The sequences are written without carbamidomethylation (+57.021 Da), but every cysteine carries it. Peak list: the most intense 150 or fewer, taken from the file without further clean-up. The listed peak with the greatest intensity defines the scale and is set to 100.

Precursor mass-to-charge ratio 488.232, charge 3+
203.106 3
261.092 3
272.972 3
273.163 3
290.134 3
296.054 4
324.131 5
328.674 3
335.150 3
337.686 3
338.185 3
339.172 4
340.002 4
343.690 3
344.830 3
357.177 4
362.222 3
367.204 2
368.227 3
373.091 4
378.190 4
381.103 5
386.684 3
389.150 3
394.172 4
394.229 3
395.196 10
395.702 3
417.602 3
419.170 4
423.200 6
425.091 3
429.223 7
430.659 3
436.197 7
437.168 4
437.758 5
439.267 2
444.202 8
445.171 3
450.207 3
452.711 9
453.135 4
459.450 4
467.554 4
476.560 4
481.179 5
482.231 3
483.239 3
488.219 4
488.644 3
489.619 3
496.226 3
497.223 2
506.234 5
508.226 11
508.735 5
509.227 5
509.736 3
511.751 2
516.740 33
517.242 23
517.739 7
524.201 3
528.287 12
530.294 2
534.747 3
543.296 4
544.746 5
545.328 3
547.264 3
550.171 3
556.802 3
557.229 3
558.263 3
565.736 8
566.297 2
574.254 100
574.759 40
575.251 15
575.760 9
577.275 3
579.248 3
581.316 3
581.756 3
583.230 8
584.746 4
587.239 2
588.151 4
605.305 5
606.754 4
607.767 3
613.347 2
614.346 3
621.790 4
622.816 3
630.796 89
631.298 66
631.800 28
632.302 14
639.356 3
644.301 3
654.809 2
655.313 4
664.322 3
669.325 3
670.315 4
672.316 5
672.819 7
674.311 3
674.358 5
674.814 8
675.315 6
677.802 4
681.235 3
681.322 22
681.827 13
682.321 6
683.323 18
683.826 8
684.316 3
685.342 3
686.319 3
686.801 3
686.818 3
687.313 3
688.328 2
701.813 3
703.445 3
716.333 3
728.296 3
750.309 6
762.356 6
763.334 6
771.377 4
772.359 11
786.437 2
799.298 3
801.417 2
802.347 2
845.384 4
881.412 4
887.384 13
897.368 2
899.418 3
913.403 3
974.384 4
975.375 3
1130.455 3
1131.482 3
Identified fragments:
y9++: 574.254
y10++: 630.796
y10++ isotope: 631.298
y9++ isotope: 574.759
y8++: 516.740
y10++ 2nd isotope: 631.800
y8++ isotope: 517.242
y11++: 681.322
y10++ 3rd isotope: 632.302
y11++ isotope: 681.827
y7-NH3: 887.384
y4-NH3: 528.287
y6-NH3: 772.359
y8-NH3++: 508.226
y6++: 395.196
y7++: 452.711
y9-NH3++: 565.736
y7-NH3++: 444.202
y11-NH3++: 672.819
y8++ 2nd isotope: 517.739
y3-NH3: 429.223
y5: 674.358
y11-H2O++: 672.316
y6-H2O: 771.377
LDQ internal: 357.177
y10-H2O++: 621.790
y9-NH3: 1130.455
y4++: 273.163
b6: 674.311
prec-H2O+++: 482.231
y5++: 337.686
y6-NH3++: 386.684
y4: 545.328
y5-H2O++: 328.674
b2: 203.106
Possible peptides: {"TTLDQDDEVRDR": 0.99}
PTMs: none | Chemical formula: C57H95N19O26 | Monoisotopic mass: 1461.6696 Da | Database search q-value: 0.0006 | Measured neutral mass: 1461.674 Da | Order not fixed by the main ion series: V9-R12

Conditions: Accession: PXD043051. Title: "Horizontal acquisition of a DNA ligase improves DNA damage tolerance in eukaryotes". Organism of origin: Adineta vaga. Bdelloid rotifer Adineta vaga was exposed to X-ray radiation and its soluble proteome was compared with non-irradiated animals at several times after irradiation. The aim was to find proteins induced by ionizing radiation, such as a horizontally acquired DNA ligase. Recorded for this sample: material: whole animal soluble protein extract. The proteins were cleaved with trypsin. Tandem mass spectra were obtained on timsTOF Pro.